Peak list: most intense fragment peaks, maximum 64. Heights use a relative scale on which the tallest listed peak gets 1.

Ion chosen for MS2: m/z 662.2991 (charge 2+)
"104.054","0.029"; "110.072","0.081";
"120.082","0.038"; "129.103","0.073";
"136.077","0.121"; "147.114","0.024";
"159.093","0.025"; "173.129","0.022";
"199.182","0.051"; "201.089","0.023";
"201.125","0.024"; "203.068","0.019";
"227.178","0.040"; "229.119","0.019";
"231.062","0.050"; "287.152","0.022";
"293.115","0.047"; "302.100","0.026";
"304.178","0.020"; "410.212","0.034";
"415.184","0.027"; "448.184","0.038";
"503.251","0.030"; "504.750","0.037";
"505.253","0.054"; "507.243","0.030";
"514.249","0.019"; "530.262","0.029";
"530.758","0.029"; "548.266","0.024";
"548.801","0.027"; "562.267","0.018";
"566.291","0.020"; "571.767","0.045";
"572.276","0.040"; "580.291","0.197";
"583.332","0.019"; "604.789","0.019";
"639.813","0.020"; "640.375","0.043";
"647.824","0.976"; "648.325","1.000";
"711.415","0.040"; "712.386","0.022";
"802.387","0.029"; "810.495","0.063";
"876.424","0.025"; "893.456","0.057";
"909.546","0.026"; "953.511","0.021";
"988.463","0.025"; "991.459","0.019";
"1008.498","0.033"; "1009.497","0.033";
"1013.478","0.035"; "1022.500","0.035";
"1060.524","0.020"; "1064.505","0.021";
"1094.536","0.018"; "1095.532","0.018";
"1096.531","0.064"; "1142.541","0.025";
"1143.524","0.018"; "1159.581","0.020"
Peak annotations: 448.184 [y3 +HEY], 893.456 [y7], 1022.500 [y8 +E], 604.789 [y10^2 +DA], 231.062 [b2 +DD], 302.100 [b3 +A], 876.424 [b8], 1013.478 [b9 +H], 507.243 [b9^2], 1142.541 [b10 +E], 571.767 [b10^2], 293.115 [y2-H2O], 410.212 [y6-NH3^2], 503.251 [y8-NH3^2], 203.068 [a2], 110.072 [Imm-H], 120.082 [Imm-F], 136.077 [Imm-Y]
What it could be:
- DDAEGKFLHEY (85%)
Modified residues: none | Theoretical neutral mass: 1322.5779 Da | Intensity explained: 18% | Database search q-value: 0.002 | Peptide ends: one end was not made by the enzyme | Order not shown by the fragments: G5-L8

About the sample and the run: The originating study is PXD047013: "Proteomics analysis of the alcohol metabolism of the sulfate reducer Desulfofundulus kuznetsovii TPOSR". The material is from Desulfofundulus sp. TPOSR. The sample: strain: TPOSR (DSM 110707); genome: GCF_011393055.1; material: cells; treatment: methanol (20 mM) as electron donor; time: mid-exponential phase. Proteolysis: trypsin. Acquisition details: instrument Orbitrap Exploris 480, fragmentation HCD.